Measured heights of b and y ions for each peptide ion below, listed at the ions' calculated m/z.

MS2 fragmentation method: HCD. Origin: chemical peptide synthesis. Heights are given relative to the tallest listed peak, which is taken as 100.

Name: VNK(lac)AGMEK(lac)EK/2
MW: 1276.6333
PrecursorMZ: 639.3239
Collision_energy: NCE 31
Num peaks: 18
147.113 18 y1
214.119 22 b2
276.155 12 y2
414.235 52 b3
476.271 23 y3
485.272 11 b4
532.768 11 y8++
566.271 1 b9++
589.790 7 y9++
605.314 13 y4
673.334 2 b6
736.355 9 y5
793.376 100 y6
802.376 1 b7
864.413 97 y7
1002.492 4 b8
1064.529 40 y8
1178.572 8 y9

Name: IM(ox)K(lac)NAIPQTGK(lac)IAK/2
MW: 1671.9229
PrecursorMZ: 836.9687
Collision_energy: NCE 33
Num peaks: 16
147.113 6 y1
218.150 4 y2
261.127 10 b2
331.234 3 y3
461.243 8 b3
514.311 7 y9++
575.286 3 b4
588.372 4 y5
646.323 16 b5
689.419 8 y6
759.407 4 b6
914.531 100 y8
1027.615 12 y9
1098.652 7 y10
1212.695 8 y11
1412.811 8 y12

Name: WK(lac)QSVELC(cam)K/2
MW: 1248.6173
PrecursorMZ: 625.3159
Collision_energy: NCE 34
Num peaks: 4
147.113 100 y1
387.203 10 b2
602.293 5 b4
863.429 5 y7

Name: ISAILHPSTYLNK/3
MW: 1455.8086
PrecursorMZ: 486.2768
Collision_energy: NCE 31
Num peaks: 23
201.123 100 b2
261.156 14 y2
272.160 25 b3
318.197 1 b6++
363.195 1 y6++
374.240 11 y3
385.245 12 b4
411.721 4 y7++
480.251 10 y8++
498.329 2 b5
536.793 1 y9++
537.303 3 y4
593.335 1 y10++
628.854 8 y11++
635.388 1 b6
638.351 1 y5
672.370 34 y12++
725.383 5 y6
822.436 51 y7
959.495 8 y8
1072.579 4 y9
1083.583 1 b10
1185.663 1 y10

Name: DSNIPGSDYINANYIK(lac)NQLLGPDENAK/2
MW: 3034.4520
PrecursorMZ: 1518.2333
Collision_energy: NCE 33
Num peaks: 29
147.113 3 y1
203.066 7 b2
218.150 4 y2
317.109 23 b3
332.193 12 y3
430.193 6 b4
461.235 15 y4
576.262 4 y5
671.299 1 b7
673.315 32 y6
730.337 100 y7
786.326 1 b8
843.421 43 y8
949.390 4 b9
956.505 22 y9
1062.474 3 b10
1084.563 4 y10
1198.606 18 y11
1247.554 2 b12
1303.640 4 y23++
1361.597 1 b13
1398.722 19 y12
1409.662 3 b25++
1511.806 8 y13
1524.660 1 b14
1674.870 4 y14
1788.913 4 y15
1859.950 3 y16
1973.993 3 y17

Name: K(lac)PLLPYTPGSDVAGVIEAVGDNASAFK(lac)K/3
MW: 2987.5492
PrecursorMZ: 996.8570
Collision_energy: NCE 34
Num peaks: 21
147.113 33 y1
298.176 20 b2
347.229 52 y2
411.260 35 b3
494.297 24 y3
524.344 47 b4
565.334 19 y4
652.366 24 y5
670.858 29 b12++
706.377 16 b13++
734.888 16 b14++
837.446 25 y7
885.508 76 b7
952.473 26 y8
975.494 22 y19++
1009.495 100 y9
1108.563 38 y10
1179.600 25 y11
1241.641 59 b11
1308.643 34 y12
1468.768 38 b14